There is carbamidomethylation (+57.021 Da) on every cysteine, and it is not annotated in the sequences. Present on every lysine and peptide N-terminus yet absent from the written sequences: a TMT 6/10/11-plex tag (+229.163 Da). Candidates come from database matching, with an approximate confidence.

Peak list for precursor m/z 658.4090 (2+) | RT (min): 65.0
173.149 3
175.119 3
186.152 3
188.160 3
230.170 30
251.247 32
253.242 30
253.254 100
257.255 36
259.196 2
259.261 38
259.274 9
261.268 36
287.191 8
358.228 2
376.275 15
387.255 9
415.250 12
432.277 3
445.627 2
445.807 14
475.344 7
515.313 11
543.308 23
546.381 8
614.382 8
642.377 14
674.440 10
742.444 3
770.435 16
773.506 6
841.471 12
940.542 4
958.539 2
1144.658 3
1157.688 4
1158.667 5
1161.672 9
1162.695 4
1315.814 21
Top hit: GQQVQAVK [99%]
Modifications: only the fixed ones; Calculated mass: 1314.8025 Da; Mass error: +0.7 ppm; Share of listed intensity explained: 39%; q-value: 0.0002; Protein match: leucine--tRNA ligase (MGAL_10B060990, A0A8B6HAP3)
Fragment assignments: 230.170 whole tag; 259.196 a1; 287.191 b1; 376.275 y1; 387.255 y5++; 415.250 b2; 475.344 y2; 515.313 y7++; 543.308 b3; 546.381 y3; 614.382 a4; 642.377 b4; 674.440 y4; 742.444 a5; 770.435 b5; 773.506 y5; 841.471 b6; 940.542 b7; 1315.814 precursor

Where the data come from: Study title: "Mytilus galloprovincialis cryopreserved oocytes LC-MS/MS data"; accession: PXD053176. Source organism: Mytilus galloprovincialis. Conditions of this sample: material: oocytes; multiplexed conditions: seawater control, DMSO 1.5 M, ethylene glycol 1.5 M, each cryoprotectant with flash freezing or monitored slow freezing; fraction: 5. Peptides were generated by digestion with trypsin. Note that the instrument was LTQ Orbitrap Elite.